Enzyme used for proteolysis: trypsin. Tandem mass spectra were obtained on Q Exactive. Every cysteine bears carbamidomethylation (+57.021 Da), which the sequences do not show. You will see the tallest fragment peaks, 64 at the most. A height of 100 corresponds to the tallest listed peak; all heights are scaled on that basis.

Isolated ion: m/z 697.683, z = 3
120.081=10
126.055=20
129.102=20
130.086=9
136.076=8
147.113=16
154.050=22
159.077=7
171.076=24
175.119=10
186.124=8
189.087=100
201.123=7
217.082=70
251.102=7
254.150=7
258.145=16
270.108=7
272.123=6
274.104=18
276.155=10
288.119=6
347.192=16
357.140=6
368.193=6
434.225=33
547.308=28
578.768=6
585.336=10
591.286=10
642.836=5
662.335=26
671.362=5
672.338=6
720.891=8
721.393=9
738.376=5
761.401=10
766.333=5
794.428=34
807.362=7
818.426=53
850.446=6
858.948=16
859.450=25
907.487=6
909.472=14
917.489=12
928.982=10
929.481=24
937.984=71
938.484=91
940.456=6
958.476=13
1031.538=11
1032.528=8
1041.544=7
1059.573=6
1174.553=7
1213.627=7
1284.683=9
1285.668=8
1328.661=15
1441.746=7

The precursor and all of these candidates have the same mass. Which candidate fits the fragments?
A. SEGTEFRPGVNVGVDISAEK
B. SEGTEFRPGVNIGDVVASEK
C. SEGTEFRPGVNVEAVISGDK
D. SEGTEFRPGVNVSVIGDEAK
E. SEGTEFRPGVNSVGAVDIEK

Answer: A
For the b and y ions, the match counts are 21 for A, 16 for B, 15 for C, 16 for D and 15 for E.

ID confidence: 0.99
Fragment ions: y1 (147.11), y2 (276.16), y3 (347.19), y4 (434.23), y5 (547.31), y6 (662.34), y7 (761.40), y8 (818.43), y9 (917.49), y10 (1031.54), y13 (1284.68), y13 2+ (642.84), y14 2+ (720.89), y15 2+ (794.43), y16 2+ (858.95), y17 2+ (909.47), y18 2+ (937.98), b2 (217.08), b3 (274.10), b7 (807.36), b11 (1174.55), y1-H2O (129.10), y1-NH3 (130.09), y2-H2O (258.15), y18-H2O 2+ (928.98), b4-H2O (357.14), b11-H2O 2+ (578.77), a2 (189.09), internal GT (159.08), internal IS (201.12), internal PGV (254.15), internal EGT-H2O (270.11), internal GVD (272.12), internal EGT (288.12), internal PGVN (368.19), immonium F (120.08), y14 2+ iso1 (721.39), y16 2+ iso1 (859.45), y18 2+ iso1 (938.48), y10 iso1 (1032.53), y13 iso1 (1285.67)